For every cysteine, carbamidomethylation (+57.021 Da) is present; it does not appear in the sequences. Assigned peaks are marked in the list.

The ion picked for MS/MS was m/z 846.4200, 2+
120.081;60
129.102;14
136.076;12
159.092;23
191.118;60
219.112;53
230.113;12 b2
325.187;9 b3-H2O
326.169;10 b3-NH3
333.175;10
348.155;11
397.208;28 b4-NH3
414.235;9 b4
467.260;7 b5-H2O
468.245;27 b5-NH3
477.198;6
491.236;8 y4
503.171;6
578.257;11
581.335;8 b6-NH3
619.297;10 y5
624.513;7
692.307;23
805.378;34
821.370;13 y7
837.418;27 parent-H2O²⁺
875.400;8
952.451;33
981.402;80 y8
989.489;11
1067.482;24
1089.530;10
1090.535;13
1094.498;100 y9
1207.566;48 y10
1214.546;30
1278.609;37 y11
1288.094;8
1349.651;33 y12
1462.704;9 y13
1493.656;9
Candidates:
1. QTLAAILCMAQMANR (firm)
Modifications: only the fixed ones
Molecular formula: C69H122N22O21S3
Calculated mass: 1690.8317 Da
Share of listed intensity explained: 50%
From protein: Multifunctional protein pyr-1 (pyr-1, Q18990)
Location: 1606-1620
Order not fixed by the main ion series: Q1-T2, M9-A10, M12-R15

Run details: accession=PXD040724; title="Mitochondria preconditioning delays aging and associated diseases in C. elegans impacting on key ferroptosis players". The specimen is from Caenorhabditis elegans. The study asks whether mild iron depletion, through frataxin silencing or the iron chelator bipyridine, protects C. elegans against hypoxia-, age- and proteotoxicity-induced neuromuscular decline, possibly by counteracting ferroptosis. Proteomics of worm lysates was used to examine the mechanism. Proteolysis: trypsin. Mass spectrometer: Q Exactive.